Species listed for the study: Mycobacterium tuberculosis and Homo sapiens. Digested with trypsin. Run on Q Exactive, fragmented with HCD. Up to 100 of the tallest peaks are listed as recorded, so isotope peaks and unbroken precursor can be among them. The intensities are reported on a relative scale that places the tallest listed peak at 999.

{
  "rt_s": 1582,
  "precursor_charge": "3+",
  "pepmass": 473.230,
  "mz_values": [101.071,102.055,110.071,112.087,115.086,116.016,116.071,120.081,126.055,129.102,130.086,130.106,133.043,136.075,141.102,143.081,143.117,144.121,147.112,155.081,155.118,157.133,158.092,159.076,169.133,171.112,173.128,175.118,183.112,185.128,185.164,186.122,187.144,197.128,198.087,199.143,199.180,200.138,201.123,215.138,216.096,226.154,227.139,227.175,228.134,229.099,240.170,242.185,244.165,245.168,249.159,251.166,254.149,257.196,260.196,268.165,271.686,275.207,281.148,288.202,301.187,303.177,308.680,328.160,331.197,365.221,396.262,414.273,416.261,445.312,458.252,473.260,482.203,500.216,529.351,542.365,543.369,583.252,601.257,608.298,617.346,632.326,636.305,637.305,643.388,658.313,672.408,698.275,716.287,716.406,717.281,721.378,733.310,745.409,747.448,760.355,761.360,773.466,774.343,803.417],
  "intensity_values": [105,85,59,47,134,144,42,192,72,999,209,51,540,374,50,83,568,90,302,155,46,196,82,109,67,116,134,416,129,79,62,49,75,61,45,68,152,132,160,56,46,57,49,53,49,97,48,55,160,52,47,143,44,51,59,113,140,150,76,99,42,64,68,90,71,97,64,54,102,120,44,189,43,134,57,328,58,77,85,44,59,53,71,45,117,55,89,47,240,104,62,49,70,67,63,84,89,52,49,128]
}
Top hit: C[+39.9949]LKDTDC[+57.0215]PGIKK
Confidence: 0.70
Neutral mass: 1416.668 Da
Assignments: [(116.016, "a1"), (129.102, "y1-H2O"), (130.086, "y1-NH3"), (130.106, "y1-H2O iso1"), (133.043, "imm. C(cam)"), (147.112, "y1"), (229.099, "a2"), (257.196, "y2-H2O"), (271.686, "y5(2+)"), (275.207, "y2"), (445.312, "y4"), (482.203, "b4-H2O"), (500.216, "b4"), (542.365, "y5"), (543.369, "y5 iso1"), (583.252, "b5-H2O"), (601.257, "b5"), (698.275, "b6-H2O"), (716.287, "b6")]